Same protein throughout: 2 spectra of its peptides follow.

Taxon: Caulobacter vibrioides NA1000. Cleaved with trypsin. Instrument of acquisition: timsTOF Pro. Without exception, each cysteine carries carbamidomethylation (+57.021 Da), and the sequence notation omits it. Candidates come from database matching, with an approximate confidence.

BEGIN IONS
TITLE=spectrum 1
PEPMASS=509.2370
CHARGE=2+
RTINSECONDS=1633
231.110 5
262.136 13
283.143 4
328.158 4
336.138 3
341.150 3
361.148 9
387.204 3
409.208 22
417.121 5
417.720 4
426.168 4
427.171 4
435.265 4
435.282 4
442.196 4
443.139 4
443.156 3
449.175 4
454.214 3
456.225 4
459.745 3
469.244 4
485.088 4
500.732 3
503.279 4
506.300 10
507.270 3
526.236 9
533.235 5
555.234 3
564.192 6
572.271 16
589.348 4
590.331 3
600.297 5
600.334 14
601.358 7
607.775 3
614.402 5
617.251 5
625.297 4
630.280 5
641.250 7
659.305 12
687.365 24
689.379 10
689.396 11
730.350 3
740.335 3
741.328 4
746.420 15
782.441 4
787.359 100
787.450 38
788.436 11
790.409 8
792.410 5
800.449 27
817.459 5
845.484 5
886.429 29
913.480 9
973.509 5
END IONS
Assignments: 262.136 y2; 409.208 y3; 572.271 y4; 659.305 y5; 730.350 y6; 787.359 y7; 886.429 y8; 500.732 precursor-NH3++; 426.168 internal YFD
Peptide call: MVGASYFDK
Match probability: 0.99

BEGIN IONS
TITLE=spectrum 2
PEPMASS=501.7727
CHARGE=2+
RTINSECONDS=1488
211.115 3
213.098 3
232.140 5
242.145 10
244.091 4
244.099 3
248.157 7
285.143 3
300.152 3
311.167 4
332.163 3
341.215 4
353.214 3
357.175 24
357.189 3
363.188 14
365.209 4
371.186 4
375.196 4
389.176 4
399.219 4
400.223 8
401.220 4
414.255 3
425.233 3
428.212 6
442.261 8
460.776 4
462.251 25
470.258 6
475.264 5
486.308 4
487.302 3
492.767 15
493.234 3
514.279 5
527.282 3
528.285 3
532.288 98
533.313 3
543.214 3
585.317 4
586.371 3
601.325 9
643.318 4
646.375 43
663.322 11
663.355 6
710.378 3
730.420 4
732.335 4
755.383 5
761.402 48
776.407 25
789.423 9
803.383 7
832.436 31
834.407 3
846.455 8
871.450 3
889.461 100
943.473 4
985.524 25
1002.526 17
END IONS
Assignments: 248.157 y2; 363.188 y3; 462.251 y4; 646.375 y6; 761.402 y7; 832.436 y8; 889.461 y9; 242.145 b3; 357.175 b4; 470.258 b5; 755.383 b8; 871.450 y9-H2O; 442.261 a5; 492.767 precursor-H2O++; 244.091 internal GAD; 300.152 internal ADI; 399.219 internal DIAV
Peptide call: LGADIAVDTK
Match probability: 0.99

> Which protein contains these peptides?
NAD(P)H quinone oxidoreductase, PIG3 family (CCNA_03402, A0A0H3CBI0).

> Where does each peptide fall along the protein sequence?
LGADIAVDTK (185-194), MVGASYFDK (214-222).

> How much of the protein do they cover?
Residues covered: 19; residues in the protein: 324; coverage: 6%.